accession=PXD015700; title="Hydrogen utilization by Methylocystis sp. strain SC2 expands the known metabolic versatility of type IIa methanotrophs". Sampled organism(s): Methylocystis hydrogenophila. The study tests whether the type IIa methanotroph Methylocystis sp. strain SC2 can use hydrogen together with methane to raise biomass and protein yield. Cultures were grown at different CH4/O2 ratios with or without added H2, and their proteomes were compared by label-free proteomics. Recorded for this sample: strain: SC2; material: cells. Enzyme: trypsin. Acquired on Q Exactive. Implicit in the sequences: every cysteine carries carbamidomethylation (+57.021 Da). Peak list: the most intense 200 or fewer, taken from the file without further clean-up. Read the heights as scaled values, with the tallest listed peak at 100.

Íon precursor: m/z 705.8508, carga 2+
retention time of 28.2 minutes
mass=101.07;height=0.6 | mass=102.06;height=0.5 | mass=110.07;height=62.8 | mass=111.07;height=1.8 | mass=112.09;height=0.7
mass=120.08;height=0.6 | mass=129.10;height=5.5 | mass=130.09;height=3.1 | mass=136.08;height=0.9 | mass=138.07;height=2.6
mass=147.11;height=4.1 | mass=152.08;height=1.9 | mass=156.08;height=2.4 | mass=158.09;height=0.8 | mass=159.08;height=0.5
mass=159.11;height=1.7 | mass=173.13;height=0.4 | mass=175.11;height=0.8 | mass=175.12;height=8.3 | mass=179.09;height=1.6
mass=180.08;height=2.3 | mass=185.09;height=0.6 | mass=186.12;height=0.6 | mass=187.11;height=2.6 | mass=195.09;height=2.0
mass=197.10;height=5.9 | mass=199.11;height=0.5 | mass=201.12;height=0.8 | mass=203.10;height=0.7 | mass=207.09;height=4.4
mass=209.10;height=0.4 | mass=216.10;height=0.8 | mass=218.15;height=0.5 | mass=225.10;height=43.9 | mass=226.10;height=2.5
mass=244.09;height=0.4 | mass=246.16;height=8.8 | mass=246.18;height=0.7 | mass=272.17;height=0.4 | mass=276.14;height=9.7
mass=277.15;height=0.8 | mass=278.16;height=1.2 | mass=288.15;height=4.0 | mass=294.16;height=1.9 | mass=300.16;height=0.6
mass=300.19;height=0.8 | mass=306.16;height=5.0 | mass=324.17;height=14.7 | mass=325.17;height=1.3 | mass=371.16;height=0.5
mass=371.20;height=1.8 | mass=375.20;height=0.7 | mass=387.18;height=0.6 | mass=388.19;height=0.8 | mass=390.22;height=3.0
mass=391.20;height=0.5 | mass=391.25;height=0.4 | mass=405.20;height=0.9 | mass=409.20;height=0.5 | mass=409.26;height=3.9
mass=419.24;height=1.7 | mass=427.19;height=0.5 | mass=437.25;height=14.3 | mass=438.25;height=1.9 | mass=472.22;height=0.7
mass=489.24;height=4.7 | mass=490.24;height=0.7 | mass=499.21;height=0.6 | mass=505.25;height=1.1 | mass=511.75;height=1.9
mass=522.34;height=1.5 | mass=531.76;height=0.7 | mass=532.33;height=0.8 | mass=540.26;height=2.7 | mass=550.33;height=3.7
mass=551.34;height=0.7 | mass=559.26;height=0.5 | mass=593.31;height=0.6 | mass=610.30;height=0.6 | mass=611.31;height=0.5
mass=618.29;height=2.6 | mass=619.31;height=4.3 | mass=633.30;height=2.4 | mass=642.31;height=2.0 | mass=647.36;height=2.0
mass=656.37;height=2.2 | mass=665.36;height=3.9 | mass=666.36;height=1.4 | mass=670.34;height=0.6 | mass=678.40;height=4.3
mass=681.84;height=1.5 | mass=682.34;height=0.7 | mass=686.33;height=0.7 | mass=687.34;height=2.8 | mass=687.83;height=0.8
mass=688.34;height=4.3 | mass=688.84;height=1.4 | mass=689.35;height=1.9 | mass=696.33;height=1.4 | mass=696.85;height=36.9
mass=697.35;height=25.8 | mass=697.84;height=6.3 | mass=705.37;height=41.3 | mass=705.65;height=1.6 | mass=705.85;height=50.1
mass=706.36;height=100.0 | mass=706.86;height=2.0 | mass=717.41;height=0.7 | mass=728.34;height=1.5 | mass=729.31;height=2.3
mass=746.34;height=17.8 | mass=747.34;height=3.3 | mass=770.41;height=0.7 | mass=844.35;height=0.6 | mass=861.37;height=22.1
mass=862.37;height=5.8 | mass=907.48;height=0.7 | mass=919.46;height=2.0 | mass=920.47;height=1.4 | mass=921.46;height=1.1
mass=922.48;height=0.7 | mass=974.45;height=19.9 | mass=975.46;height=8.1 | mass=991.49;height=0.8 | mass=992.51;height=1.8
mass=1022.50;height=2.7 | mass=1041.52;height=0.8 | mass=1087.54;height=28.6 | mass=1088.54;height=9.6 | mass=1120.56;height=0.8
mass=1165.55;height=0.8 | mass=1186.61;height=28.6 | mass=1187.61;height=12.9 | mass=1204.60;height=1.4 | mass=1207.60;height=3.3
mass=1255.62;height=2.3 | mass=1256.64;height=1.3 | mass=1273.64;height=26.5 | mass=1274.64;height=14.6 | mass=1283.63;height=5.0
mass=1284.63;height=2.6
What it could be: {"HSVLIDQENEAR": 0.99}
Modifications: none
Molecular formula: C58H95N19O22
Monoisotopic mass: 1409.6899 Da
Bonds covered: 11 of 11
Residues whose order the peaks leave open: none
Fragment matches: 101.07 is imm Q | 102.06 is imm E | 110.07 is imm H | 111.07 is imm H+i | 112.09 is imm R-17 | 158.09 is y(1)-17 | 159.11 is SV-28 internal | 175.12 is y(1) | 187.11 is SV internal | 197.10 is a(2) | 207.09 is b(2)-18 | 216.10 is DQ-28 internal | 225.10 is b(2) | 226.10 is b(2)+i | 244.09 is DQ internal | 246.16 is y(2) | 306.16 is b(3)-18 | 324.17 is b(3) | 325.17 is b(3)+i | 375.20 is y(3) | 409.26 is a(4) | 419.24 is b(4)-18 | 437.25 is b(4) | 438.25 is b(4)+i | 472.22 is y(4)-17 | 489.24 is y(4) | 490.24 is y(4)+i | 522.34 is a(5) | 532.33 is b(5)-18 | 550.33 is b(5) | 551.34 is b(5)+i | 618.29 is y(5) | 647.36 is b(6)-18 | 665.36 is b(6) | 666.36 is b(6)+i | 696.85 is precursor-18(2+) | 697.35 is precursor-18(2+)+i | 697.84 is precursor-18(2+)+2i | 705.85 is precursor(2+) | 728.34 is y(6)-18 | 729.31 is y(6)-17 | 746.34 is y(6) | 747.34 is y(6)+i | 844.35 is y(7)-17 | 861.37 is y(7) | 862.37 is y(7)+i | 974.45 is y(8) | 975.46 is y(8)+i | 1087.54 is y(9) | 1088.54 is y(9)+i | 1165.55 is b(10) | 1186.61 is y(10) | 1187.61 is y(10)+i | 1255.62 is y(11)-18 | 1273.64 is y(11) | 1274.64 is y(11)+i